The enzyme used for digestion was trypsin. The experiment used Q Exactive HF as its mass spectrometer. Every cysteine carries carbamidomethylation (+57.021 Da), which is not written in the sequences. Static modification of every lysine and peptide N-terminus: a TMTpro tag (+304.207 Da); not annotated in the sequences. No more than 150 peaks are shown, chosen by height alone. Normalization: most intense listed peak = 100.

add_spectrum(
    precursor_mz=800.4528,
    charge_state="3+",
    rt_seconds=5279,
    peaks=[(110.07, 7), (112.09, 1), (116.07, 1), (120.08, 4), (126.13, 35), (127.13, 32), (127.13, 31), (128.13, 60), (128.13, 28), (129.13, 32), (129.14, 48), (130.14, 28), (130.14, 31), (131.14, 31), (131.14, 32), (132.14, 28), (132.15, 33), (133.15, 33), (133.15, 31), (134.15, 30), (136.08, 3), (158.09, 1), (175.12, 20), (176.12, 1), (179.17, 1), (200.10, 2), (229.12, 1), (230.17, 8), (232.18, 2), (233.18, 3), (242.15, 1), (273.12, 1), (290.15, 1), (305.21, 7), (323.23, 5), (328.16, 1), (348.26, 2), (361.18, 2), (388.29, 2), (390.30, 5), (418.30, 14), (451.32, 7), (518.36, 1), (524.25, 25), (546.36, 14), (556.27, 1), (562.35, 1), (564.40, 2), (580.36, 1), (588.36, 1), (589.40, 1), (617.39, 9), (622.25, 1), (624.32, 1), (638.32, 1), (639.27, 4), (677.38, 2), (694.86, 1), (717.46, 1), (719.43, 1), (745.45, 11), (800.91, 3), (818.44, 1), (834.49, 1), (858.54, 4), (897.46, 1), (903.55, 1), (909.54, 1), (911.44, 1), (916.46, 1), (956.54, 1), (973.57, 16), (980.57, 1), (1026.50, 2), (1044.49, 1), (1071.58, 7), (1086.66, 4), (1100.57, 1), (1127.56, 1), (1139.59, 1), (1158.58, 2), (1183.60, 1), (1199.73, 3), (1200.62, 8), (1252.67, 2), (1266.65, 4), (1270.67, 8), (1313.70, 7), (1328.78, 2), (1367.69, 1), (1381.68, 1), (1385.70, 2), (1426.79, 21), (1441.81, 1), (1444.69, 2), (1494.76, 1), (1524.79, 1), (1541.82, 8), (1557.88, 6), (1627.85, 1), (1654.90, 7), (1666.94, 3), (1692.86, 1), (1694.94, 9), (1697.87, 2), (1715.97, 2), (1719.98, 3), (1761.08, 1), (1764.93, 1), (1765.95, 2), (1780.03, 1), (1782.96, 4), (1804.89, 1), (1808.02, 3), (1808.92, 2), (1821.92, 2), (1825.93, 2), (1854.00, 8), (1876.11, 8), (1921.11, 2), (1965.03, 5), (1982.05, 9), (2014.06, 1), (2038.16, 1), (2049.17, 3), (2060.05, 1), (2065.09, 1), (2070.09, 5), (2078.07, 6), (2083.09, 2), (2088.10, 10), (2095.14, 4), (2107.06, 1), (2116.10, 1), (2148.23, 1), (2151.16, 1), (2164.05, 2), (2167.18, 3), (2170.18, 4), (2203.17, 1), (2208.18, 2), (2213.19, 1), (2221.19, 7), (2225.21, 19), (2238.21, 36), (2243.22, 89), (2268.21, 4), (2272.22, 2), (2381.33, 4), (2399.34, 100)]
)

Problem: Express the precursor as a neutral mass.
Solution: Result 2398.337 Da; calc: (m/z − 1.00728) × 3.

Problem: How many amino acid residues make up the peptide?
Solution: 15 residues long.

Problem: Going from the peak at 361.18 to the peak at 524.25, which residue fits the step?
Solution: The match is tyrosine (Y): gap 163.07, residue mass 163.06.

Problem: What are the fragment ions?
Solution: y(1) +R at 175.12 | y(2) +D at 290.15 | y(3) +A at 361.18 | y(4) +Y at 524.25 | y(5) +D at 639.27 | y(6) +K at 1071.58 | y(7) +E at 1200.62 | y(8) +I at 1313.70 | y(9) +L at 1426.79 | y(10) +D at 1541.82 | y(11) +L at 1654.90 | y(12) +Q at 1782.96 | y(13) +A at 1854.00 | y(14) +Q at 1982.05 | b(1) +L at 418.30 | b(2) +Q at 546.36 | b(3) +A at 617.39 | b(4) +Q at 745.45 | b(5) +L at 858.54 | b(6) +D at 973.57 | b(7) +L at 1086.66 | b(8) +I at 1199.73 | b(9) +E at 1328.78 | b(10) +K at 1761.08 | b(11) +D at 1876.11 | y(1)-NH3 at 158.09 | y(2)-NH3 at 273.12 | y(5)-NH3 at 622.25 | y(7)-NH3 at 1183.60 | y(10)-NH3 at 1524.79 | y(12)-H2O at 1764.93 | y(14)-NH3 at 1965.03 | b(6)-NH3 at 956.54 | a(1) at 390.30 | a(2) at 518.36 | a(3) at 589.40 | a(4) at 717.46 | prec at 2399.34 | int QAQ at 328.16 | int EKD at 677.38 | imm. R-NH3 at 112.09 | imm. Y at 136.08 | cleaved tag at 305.21 | tag reporter at 126.13 | tag reporter at 127.13 | tag reporter at 127.13 | tag reporter at 128.13 | tag reporter at 128.13 | tag reporter at 129.13 | tag reporter at 129.14 | tag reporter at 130.14 | tag reporter at 130.14 | tag reporter at 131.14 | tag reporter at 131.14 | tag reporter at 132.14 | tag reporter at 132.15 | tag reporter at 133.15 | tag reporter at 133.15 | tag reporter at 134.15 | y(1) 13C at 176.12

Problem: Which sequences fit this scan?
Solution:
  LQAQLDLIEKDYADR | 0.99